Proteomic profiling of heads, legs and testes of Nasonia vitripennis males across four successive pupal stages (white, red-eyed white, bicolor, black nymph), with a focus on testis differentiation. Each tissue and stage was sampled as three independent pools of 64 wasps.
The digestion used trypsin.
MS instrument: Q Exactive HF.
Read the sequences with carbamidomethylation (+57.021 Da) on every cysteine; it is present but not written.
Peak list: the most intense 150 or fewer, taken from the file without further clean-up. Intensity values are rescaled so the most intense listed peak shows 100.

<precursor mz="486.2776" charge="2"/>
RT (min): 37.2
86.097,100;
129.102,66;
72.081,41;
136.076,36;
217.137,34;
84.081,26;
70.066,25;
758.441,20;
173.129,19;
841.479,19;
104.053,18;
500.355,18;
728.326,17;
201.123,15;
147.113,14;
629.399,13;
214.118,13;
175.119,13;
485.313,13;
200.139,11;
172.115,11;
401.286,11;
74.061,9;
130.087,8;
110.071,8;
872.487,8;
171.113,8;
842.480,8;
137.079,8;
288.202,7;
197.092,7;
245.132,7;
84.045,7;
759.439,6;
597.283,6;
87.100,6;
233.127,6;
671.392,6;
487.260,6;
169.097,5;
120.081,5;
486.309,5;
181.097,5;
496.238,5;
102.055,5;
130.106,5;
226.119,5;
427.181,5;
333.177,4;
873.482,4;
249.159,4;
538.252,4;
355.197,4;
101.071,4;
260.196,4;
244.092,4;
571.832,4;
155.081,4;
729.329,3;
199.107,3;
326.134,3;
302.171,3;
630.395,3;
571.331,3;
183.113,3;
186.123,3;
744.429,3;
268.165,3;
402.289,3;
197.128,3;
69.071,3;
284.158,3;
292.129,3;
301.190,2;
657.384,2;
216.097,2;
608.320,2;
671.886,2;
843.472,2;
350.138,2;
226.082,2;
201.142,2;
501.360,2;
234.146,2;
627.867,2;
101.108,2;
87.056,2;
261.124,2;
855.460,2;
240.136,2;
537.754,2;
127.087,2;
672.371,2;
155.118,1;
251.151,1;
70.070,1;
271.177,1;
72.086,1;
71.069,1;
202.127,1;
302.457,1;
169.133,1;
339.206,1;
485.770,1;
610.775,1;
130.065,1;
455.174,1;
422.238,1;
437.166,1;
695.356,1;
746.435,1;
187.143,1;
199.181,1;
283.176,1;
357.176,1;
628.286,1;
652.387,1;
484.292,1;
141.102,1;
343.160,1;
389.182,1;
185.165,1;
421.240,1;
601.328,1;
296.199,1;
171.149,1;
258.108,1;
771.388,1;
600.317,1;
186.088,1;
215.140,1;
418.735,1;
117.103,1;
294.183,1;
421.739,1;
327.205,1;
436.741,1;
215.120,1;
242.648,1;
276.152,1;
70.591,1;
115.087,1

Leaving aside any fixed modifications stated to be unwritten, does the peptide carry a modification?
None.

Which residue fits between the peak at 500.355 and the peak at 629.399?
The step is 129.044; glutamate (E) has residue mass 129.043 and matches it.

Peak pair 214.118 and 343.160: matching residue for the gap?
The separation is 129.042, consistent with glutamate (E) at residue mass 129.043.

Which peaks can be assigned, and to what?
y1 +R = 175.119, y2 +I = 288.202, y3 +I = 401.286, y4 +V = 500.355, y5 +E = 629.399, y6 +E = 758.441, y7 +N = 872.487, y7(2+) = 436.741, b2 +VN = 214.118, b3 +E = 343.160, y2-NH3 = 271.177, y7-NH3 = 855.460, b2-NH3 = 197.092, b3-NH3 = 326.134, b4-NH3 = 455.174, a2 = 186.123, V immonium = 72.081, E-H2O immonium = 84.045, L/I immonium = 86.097, N immonium = 87.056, E immonium = 102.055, L/I immonium isotope = 87.100, b2 isotope = 215.120, y3 isotope = 402.289, y4 isotope = 501.360, y6 isotope = 759.439

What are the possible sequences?
VNEEVIIR [firm]

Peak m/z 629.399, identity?
The peak at m/z 629.399 belongs to y5, i.e. the last 5 residues (EVIIR), charge 1+.